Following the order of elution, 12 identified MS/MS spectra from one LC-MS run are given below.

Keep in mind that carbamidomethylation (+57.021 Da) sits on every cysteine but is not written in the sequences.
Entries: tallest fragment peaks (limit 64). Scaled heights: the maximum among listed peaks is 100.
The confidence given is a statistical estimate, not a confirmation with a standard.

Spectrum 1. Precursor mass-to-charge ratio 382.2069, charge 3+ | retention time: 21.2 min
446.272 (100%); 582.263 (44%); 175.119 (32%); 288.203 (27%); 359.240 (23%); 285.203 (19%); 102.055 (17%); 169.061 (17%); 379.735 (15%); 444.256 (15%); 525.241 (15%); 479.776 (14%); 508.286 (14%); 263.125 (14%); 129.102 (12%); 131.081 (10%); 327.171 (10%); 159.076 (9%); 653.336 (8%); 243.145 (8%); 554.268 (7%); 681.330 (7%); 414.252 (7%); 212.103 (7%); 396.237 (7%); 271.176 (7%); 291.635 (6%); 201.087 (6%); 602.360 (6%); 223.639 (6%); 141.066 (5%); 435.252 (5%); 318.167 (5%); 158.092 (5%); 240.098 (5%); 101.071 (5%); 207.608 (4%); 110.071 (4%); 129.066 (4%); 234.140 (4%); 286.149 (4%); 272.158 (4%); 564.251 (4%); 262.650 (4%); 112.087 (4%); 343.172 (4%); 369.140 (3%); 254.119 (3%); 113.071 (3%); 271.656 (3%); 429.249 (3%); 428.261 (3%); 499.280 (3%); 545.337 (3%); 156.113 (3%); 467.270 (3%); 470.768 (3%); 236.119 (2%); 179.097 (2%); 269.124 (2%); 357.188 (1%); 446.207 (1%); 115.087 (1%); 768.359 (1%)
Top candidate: EGAERGVSAIR (prob. 0.99)
PTMs: none
Calculated mass: 1143.5996 Da
Precursor mass error: -0.7 ppm
Cleavages seen: 10 of 10
Precursor neutral mass: 1143.599 Da
Ions assigned: 175.119 is y1, 288.203 is y2, 359.240 is y3, 446.272 is y4, 223.639 is y4²⁺, 545.337 is y5, 602.360 is y6, 379.735 is y7²⁺, 444.256 is y8²⁺, 479.776 is y9²⁺, 508.286 is y10²⁺, 158.092 is y1-NH3, 271.176 is y2-NH3, 428.261 is y4-H2O, 429.249 is y4-NH3, 435.252 is y8-H2O²⁺, 470.768 is y9-H2O²⁺, 499.280 is y10-H2O²⁺, 169.061 is b2-H2O, 240.098 is b3-H2O, 369.140 is b4-H2O, 525.241 is b5-H2O, 263.125 is b5-H2O²⁺, 582.263 is b6-H2O, 291.635 is b6-H2O²⁺, 681.330 is b7-H2O, 768.359 is b8-H2O, 102.055 is a1, 159.076 is a2, 101.071 is internal-GA-CO, 129.066 is internal-GA, 201.087 is internal-AE, 272.158 is internal-SAI, 286.149 is internal-ER, 343.172 is internal-ERG, 357.188 is internal-AER, 112.087 is R-NH3 immonium

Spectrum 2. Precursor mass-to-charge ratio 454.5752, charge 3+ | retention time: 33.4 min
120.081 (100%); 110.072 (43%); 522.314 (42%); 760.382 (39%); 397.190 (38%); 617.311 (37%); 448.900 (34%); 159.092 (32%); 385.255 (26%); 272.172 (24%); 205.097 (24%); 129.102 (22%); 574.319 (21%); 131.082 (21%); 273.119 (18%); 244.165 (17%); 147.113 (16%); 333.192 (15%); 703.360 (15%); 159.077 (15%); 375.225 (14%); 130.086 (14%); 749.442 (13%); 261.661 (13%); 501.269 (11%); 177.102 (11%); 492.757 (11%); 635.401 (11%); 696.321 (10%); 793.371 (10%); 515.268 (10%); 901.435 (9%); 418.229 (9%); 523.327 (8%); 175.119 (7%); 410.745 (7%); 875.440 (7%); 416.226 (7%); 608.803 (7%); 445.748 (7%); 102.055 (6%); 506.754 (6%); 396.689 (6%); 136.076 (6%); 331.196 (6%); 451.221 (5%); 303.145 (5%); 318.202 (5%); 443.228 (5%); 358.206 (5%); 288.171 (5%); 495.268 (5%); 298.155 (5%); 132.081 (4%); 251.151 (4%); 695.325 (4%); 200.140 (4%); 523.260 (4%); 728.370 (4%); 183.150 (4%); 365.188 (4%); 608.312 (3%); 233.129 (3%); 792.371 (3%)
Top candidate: KYRPAEFHWK (prob. 0.90)
PTMs: none
Calculated mass: 1360.7040 Da
Precursor mass error: -0.2 ppm
Cleavages seen: 3 of 9
Precursor neutral mass: 1360.704 Da
Ions assigned: 147.113 is y1, 333.192 is y2, 617.311 is y4, 515.268 is b8²⁺, 608.312 is b9²⁺, 129.102 is y1-H2O, 130.086 is y1-NH3, 608.803 is y9-NH3²⁺, 728.370 is b6-NH3, 875.440 is b7-NH3, 506.754 is b8-NH3²⁺, 448.900 is precursor-NH3³⁺, 102.055 is E immonium, 110.072 is H immonium, 120.081 is F immonium, 136.076 is Y immonium, 159.092 is W immonium
Apparently also in the isolation window: SANLHLPR, charge 2, m/z 454.26; its peaks: 159.077 is b2, 175.119 is y1, 272.172 is y2, 273.119 is b3, 385.255 is y3, 522.314 is y4, 523.260 is b5, 635.401 is y5, 749.442 is y6

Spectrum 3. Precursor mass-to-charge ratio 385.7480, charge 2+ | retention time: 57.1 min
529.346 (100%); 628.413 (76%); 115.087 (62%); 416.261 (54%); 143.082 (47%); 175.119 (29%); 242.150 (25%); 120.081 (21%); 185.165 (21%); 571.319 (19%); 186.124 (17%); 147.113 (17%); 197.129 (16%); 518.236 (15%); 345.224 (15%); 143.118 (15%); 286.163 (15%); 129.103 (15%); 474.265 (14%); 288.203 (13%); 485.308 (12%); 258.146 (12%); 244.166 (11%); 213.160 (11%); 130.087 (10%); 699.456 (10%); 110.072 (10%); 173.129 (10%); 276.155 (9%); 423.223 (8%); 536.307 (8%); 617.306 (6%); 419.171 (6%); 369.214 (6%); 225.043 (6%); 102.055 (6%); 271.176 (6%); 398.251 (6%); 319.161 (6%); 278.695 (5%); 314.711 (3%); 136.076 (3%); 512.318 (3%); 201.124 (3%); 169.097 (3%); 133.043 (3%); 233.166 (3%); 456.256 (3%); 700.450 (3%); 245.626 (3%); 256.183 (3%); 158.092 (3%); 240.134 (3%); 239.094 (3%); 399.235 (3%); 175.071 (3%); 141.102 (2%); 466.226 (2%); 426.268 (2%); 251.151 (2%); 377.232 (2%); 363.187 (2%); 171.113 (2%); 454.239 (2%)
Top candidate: AAVLQLR (prob. 0.99)
PTMs: none
Calculated mass: 769.4810 Da
Precursor mass error: +0.6 ppm
Cleavages seen: 6 of 6
Precursor neutral mass: 769.481 Da
Ions assigned: 175.119 is y1, 288.203 is y2, 416.261 is y3, 529.346 is y4, 628.413 is y5, 314.711 is y5²⁺, 699.456 is y6, 143.082 is b2, 242.150 is b3, 158.092 is y1-NH3, 271.176 is y2-NH3, 398.251 is y3-H2O, 399.235 is y3-NH3, 512.318 is y4-NH3, 115.087 is a2, 377.232 is precursor-NH3²⁺, 143.118 is internal-AV-CO, 171.113 is internal-AV, 185.165 is internal-VL-CO, 213.160 is internal-VL

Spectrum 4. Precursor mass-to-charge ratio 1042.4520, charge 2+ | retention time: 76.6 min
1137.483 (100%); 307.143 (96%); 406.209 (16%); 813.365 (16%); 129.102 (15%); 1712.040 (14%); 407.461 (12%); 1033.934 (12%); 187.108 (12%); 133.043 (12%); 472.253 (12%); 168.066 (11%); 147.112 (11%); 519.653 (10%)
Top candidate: DVDECSLKPNMCGTAVCK (prob. 0.90)
PTMs: only the fixed ones
Calculated mass: 2082.8843 Da
Precursor mass error: +2.5 ppm
Cleavages seen: 5 of 17
Precursor neutral mass: 2082.889 Da
Ions assigned: 147.112 is y1, 307.143 is y2, 406.209 is y3, 1137.483 is y10, 813.365 is y14²⁺, 129.102 is y1-H2O, 187.108 is a2, 1033.934 is precursor-NH3²⁺, 133.043 is C(cam) immonium

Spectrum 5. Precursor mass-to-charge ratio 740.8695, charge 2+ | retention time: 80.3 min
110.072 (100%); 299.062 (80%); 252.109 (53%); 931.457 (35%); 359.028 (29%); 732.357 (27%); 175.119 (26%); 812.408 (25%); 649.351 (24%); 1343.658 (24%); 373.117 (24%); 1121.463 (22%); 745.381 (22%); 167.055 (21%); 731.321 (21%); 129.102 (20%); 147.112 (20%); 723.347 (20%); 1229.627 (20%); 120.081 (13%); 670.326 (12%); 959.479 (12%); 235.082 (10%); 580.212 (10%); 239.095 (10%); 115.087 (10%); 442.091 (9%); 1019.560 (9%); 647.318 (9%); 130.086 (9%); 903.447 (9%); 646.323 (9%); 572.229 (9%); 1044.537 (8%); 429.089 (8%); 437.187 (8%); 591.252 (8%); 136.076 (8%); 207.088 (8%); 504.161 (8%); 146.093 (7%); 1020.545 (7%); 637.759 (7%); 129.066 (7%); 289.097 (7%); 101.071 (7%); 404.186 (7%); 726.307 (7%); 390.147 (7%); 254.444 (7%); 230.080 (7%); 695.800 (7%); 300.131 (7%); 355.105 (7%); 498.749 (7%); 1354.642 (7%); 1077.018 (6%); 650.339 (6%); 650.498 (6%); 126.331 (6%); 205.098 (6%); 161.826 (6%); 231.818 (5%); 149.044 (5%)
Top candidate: HNGQIWVLENDR (prob. 0.99)
PTMs: none
Calculated mass: 1479.7219 Da
Precursor mass error: +1.7 ppm
Cleavages seen: 8 of 11
Precursor neutral mass: 1479.724 Da
Ions assigned: 175.119 is y1, 404.186 is y3, 646.323 is y5, 745.381 is y6, 931.457 is y7, 1044.537 is y8, 1229.627 is y10, 1343.658 is y11, 252.109 is b2, 437.187 is b4, 235.082 is b2-NH3, 732.357 is precursor-NH3²⁺, 300.131 is internal-NGQ, 101.071 is Q immonium, 110.072 is H immonium

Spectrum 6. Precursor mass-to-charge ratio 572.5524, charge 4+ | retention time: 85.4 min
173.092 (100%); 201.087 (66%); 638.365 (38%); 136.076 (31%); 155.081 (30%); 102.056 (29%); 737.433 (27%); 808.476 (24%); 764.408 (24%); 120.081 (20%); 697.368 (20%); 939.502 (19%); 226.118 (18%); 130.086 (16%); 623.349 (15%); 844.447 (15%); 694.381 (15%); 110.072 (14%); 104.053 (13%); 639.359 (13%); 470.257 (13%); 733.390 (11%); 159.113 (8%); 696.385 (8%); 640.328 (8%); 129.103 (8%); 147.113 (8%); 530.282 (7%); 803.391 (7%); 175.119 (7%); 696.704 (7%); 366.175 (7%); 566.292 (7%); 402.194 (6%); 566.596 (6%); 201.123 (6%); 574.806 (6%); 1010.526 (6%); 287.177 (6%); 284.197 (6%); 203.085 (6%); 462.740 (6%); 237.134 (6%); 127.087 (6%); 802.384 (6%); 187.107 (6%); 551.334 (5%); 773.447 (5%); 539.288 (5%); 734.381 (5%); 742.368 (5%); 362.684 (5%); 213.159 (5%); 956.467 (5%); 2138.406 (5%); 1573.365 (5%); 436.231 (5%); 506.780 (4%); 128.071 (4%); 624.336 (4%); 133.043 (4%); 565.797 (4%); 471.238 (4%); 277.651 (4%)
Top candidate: AEATTLHVAPQGTAMAVSTFRK (prob. 0.90)
PTMs: none
Calculated mass: 2286.1791 Da
Precursor mass error: +0.6 ppm
Cleavages seen: 10 of 21
Precursor neutral mass: 2286.180 Da
Ions assigned: 147.113 is y1, 551.334 is y4, 638.365 is y5, 737.433 is y6, 808.476 is y7, 939.502 is y8, 470.257 is y8²⁺, 1010.526 is y9, 697.368 is y13²⁺, 696.385 is y20³⁺, 201.087 is b2, 362.684 is b7²⁺, 129.103 is y1-H2O, 130.086 is y1-NH3, 640.328 is y12-NH3²⁺, 173.092 is a2, 159.113 is internal-VS-CO, 187.107 is internal-VS, 203.085 is internal-AM, 226.118 is internal-PQ, 237.134 is internal-HV, 102.056 is E immonium, 104.053 is M immonium, 110.072 is H immonium, 120.081 is F immonium

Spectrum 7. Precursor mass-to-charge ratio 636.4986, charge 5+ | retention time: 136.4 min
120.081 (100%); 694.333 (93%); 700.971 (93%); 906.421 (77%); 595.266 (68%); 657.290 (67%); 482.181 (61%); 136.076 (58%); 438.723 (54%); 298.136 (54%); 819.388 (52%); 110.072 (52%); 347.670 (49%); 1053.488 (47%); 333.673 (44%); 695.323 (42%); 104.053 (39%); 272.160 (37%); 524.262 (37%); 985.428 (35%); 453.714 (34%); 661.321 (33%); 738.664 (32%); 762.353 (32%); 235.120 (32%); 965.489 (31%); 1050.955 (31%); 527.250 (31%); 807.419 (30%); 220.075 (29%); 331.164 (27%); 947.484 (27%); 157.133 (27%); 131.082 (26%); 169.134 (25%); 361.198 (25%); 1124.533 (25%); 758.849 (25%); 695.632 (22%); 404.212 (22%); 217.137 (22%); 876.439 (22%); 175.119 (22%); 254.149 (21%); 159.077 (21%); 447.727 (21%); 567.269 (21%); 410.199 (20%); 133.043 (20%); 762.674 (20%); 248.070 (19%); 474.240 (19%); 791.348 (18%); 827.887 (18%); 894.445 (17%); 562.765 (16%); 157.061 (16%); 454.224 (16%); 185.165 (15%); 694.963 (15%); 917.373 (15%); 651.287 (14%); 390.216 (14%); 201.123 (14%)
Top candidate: CSPHLVLSALMSDNHGATYAFSGTHYWR (prob. 0.99)
PTMs: only the fixed ones
Calculated mass: 3177.4549 Da
Precursor mass error: +0.5 ppm
Cleavages seen: 18 of 27
Precursor neutral mass: 3177.457 Da
Ions assigned: 175.119 is y1, 361.198 is y2, 524.262 is y3, 661.321 is y4, 331.164 is y4²⁺, 819.388 is y6, 410.199 is y6²⁺, 906.421 is y7, 453.714 is y7²⁺, 1053.488 is y8, 527.250 is y8²⁺, 1124.533 is y9, 562.765 is y9²⁺, 758.849 is y13²⁺, 985.428 is y17²⁺, 657.290 is y17³⁺, 1050.955 is y18²⁺, 700.971 is y18³⁺, 738.664 is y19³⁺, 791.348 is y21³⁺, 248.070 is b2, 482.181 is b4, 595.266 is b5, 298.136 is b5²⁺, 694.333 is b6, 347.670 is b6²⁺, 807.419 is b7, 404.212 is b7²⁺, 894.445 is b8, 447.727 is b8²⁺, 965.489 is b9, 876.439 is b8-H2O, 438.723 is b8-H2O²⁺, 947.484 is b9-H2O, 474.240 is b9-H2O²⁺, 133.043 is a1, 220.075 is a2, 567.269 is a5, 131.082 is internal-SA-CO, 159.077 is internal-SA, 201.123 is internal-LS, 235.120 is internal-PH, 254.149 is internal-LSA-H2O, 272.160 is internal-LSA, 104.053 is M immonium, 110.072 is H immonium, 120.081 is F immonium, 136.076 is Y immonium

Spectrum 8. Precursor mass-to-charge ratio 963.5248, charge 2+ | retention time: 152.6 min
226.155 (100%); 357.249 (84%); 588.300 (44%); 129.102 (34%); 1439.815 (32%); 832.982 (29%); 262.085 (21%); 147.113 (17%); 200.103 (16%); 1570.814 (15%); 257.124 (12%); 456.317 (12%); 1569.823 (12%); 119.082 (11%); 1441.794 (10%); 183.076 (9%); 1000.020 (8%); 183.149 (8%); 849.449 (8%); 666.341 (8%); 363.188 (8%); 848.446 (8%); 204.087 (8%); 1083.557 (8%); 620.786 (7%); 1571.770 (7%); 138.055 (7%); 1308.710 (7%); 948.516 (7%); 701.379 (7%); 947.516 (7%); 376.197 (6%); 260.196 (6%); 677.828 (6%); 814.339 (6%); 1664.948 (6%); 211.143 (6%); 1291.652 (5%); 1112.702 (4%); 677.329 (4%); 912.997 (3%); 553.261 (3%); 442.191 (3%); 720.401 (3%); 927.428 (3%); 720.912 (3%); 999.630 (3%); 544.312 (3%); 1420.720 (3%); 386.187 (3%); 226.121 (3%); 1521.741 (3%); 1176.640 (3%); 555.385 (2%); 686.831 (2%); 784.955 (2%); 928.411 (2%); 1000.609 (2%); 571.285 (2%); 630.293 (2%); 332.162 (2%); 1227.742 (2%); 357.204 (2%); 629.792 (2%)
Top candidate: TCPKPDDLPFSIVVPLK (prob. 0.99)
PTMs: only the fixed ones
Calculated mass: 1925.0332 Da
Precursor mass error: +0.9 ppm
Cleavages seen: 12 of 16
Precursor neutral mass: 1925.035 Da
Ions assigned: 147.113 is y1, 260.196 is y2, 357.249 is y3, 456.317 is y4, 555.385 is y5, 999.630 is y9, 1112.702 is y10, 1227.742 is y11, 1439.815 is y13, 720.401 is y13²⁺, 1664.948 is y15, 832.982 is y15²⁺, 912.997 is y16²⁺, 262.085 is b2, 814.339 is b7, 927.428 is b8, 629.792 is b11²⁺, 129.102 is y1-H2O, 620.786 is b11-H2O²⁺, 677.329 is b12-H2O²⁺, 677.828 is b12-NH3²⁺, 332.162 is internal-PFS, 386.187 is internal-CPK, 544.312 is internal-PFSIV, 553.261 is internal-PKPDD, 666.341 is internal-PKPDDL, 630.293 is b11²⁺ isotope

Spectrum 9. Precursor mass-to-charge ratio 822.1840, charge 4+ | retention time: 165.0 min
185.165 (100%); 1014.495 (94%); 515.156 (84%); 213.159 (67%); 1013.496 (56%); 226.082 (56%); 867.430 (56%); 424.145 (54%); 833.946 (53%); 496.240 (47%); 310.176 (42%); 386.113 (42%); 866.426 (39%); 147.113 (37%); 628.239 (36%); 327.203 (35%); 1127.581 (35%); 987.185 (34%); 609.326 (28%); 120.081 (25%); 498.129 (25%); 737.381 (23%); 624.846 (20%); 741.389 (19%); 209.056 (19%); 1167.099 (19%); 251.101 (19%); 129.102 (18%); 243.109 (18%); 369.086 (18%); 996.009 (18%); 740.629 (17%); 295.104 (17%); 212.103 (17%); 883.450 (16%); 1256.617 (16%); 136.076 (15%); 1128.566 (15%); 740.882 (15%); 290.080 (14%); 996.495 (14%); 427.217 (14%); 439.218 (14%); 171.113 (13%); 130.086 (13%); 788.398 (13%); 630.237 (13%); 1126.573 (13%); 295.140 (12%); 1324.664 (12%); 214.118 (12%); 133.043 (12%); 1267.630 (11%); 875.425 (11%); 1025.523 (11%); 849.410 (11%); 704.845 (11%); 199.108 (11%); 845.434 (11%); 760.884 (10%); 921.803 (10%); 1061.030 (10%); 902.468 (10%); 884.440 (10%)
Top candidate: IVNPTLDSLTLEWHPPSHPNGILTEYTLK (prob. 0.90)
PTMs: none
Calculated mass: 3284.7081 Da
Precursor mass error: -0.4 ppm
Cleavages seen: 8 of 28
Precursor neutral mass: 3284.707 Da
Ions assigned: 147.113 is y1, 624.846 is y11²⁺, 833.946 is y15²⁺, 902.468 is y16²⁺, 1167.099 is y20²⁺, 1324.664 is y23²⁺, 883.450 is y23³⁺, 987.185 is y26³⁺, 213.159 is b2, 327.203 is b3, 129.102 is y1-H2O, 130.086 is y1-NH3, 737.381 is y6-NH3, 310.176 is b3-NH3, 185.165 is a2, 427.217 is internal-PTLD, 136.076 is Y immonium

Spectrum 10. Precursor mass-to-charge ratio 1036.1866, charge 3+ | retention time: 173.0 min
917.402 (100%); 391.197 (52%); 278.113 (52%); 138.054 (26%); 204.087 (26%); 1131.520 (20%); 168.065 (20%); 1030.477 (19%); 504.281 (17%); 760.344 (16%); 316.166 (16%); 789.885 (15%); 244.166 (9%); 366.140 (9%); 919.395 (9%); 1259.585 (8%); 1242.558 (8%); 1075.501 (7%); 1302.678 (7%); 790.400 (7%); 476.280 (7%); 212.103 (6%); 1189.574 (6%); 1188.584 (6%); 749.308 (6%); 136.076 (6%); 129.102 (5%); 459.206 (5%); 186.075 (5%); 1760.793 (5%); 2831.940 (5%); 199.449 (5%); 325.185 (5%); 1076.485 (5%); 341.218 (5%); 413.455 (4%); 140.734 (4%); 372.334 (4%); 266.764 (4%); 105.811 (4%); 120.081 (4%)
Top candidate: YNILPEKEEFPFALGVQTLPATCDEPK (prob. 0.90)
PTMs: only the fixed ones
Calculated mass: 3105.5369 Da
Precursor mass error: +0.3 ppm
Cleavages seen: 10 of 26
Precursor neutral mass: 3105.538 Da
Ions assigned: 244.166 is y2, 749.308 is y6, 917.402 is y8, 459.206 is y8²⁺, 1030.477 is y9, 1131.520 is y10, 1259.585 is y11, 278.113 is b2, 391.197 is b3, 504.281 is b4, 789.885 is b13²⁺, 129.102 is y1-H2O, 1242.558 is y11-NH3, 316.166 is internal-PFA, 341.218 is internal-NIL, 760.344 is internal-PEKEEF, 120.081 is F immonium, 136.076 is Y immonium

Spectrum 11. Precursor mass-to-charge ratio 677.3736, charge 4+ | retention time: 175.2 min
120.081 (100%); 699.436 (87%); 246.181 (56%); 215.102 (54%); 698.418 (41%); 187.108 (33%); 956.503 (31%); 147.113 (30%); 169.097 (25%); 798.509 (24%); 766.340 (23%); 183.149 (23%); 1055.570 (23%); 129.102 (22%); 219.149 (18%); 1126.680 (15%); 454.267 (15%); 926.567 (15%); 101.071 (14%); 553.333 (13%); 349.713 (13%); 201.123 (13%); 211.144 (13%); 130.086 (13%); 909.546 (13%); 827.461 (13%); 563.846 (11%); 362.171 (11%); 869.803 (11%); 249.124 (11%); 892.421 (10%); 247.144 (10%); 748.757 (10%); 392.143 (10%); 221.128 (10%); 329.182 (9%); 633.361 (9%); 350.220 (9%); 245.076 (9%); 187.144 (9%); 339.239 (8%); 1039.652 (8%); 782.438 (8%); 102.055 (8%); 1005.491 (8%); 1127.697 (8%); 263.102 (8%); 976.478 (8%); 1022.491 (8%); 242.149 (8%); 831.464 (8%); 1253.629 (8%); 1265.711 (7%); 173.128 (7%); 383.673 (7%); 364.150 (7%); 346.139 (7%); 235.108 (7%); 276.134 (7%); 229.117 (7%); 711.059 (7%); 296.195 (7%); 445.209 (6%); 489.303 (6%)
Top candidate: VDFTLSSDRDFALLSLQVPLKDVK (prob. 0.99)
PTMs: none
Calculated mass: 2705.4640 Da
Precursor mass error: +0.5 ppm
Cleavages seen: 13 of 23
Precursor neutral mass: 2705.465 Da
Ions assigned: 147.113 is y1, 246.181 is y2, 489.303 is y4, 699.436 is y6, 350.220 is y6²⁺, 798.509 is y7, 926.567 is y8, 1039.652 is y9, 1126.680 is y10, 563.846 is y10²⁺, 711.059 is y19³⁺, 748.757 is y20³⁺, 782.438 is y21³⁺, 831.464 is y22³⁺, 869.803 is y23³⁺, 215.102 is b2, 362.171 is b3, 129.102 is y1-H2O, 130.086 is y1-NH3, 909.546 is y8-NH3, 445.209 is b4-H2O, 187.108 is a2, 173.128 is internal-LS-CO, 183.149 is internal-PL-CO, 201.123 is internal-LS, 211.144 is internal-PL, 221.128 is internal-FT-CO, 235.108 is internal-DF-CO, 242.149 is internal-LQ, 249.124 is internal-FT, 263.102 is internal-DF, 329.182 is internal-SLQ, 339.239 is internal-PLK, 346.139 is internal-DFT-H2O, 364.150 is internal-DFT, 454.267 is internal-PLKD, 553.333 is internal-PLKDV, 101.071 is Q immonium, 120.081 is F immonium
Apparently also in the isolation window: VFDEFQPLVEEPQNLVK, charge 3, m/z 677.69; its peaks: 247.144 is b2, 698.418 is y6, 766.340 is b6, 827.461 is y7, 956.503 is y8, 976.478 is b8, 1055.570 is y9, 1265.711 is y11

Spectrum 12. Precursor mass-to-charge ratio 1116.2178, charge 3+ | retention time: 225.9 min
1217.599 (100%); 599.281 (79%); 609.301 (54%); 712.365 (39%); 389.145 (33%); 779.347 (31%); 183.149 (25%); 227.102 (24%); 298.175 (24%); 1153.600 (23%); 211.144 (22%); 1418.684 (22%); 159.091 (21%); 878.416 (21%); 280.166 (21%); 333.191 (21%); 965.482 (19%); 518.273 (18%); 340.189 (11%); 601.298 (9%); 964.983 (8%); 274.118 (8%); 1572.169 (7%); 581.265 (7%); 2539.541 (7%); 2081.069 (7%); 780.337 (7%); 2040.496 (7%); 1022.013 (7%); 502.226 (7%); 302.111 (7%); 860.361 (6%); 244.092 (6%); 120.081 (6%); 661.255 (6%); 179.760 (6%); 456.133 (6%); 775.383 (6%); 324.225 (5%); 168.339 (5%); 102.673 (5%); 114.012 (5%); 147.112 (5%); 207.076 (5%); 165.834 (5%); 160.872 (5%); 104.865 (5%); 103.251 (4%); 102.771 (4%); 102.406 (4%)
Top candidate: QDSLSSQNQFGILPLSWDIPELVNM(ox)GQWK (prob. 0.90)
PTMs: oxidation on M25
Calculated mass: 3345.6340 Da
Precursor mass error: -0.7 ppm
Cleavages seen: 9 of 28
Precursor neutral mass: 3345.632 Da
Ions assigned: 147.112 is y1, 333.191 is y2, 518.273 is y4, 779.347 is y6, 878.416 is y7, 1217.599 is y10, 609.301 is y10²⁺, 964.983 is y16²⁺, 244.092 is b2, 860.361 is b8, 1418.684 is b13, 1153.600 is y10-CH4SO, 183.149 is internal-LP-CO, 211.144 is internal-LP, 227.102 is internal-PE, 274.118 is internal-SW, 280.166 is internal-PLS-H2O, 298.175 is internal-PLS, 302.111 is internal-WD, 324.225 is internal-ILP, 389.145 is internal-SWD, 502.226 is internal-LSWD, 599.281 is internal-PLSWD, 712.365 is internal-PLSWDI, 120.081 is F immonium, 159.091 is W immonium

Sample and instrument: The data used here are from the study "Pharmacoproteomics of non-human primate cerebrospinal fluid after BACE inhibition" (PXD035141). organism=Macaca mulatta. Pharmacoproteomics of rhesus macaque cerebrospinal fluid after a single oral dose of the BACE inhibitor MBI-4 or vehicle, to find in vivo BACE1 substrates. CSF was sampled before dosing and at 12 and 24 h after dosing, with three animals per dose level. CSF (50 µL) digested with LysC and trypsin by FASP, desalted on C18 STAGE tips. 1 µg peptides on EASY-nLC 1000, 50 cm C18 column, 270 min gradient, Q Exactive, top 10 fragmentation, label-free quantification. Experimental condition: material: cerebrospinal fluid. The sample was digested using trypsin. Instrument = Q Exactive; fragmentation = HCD.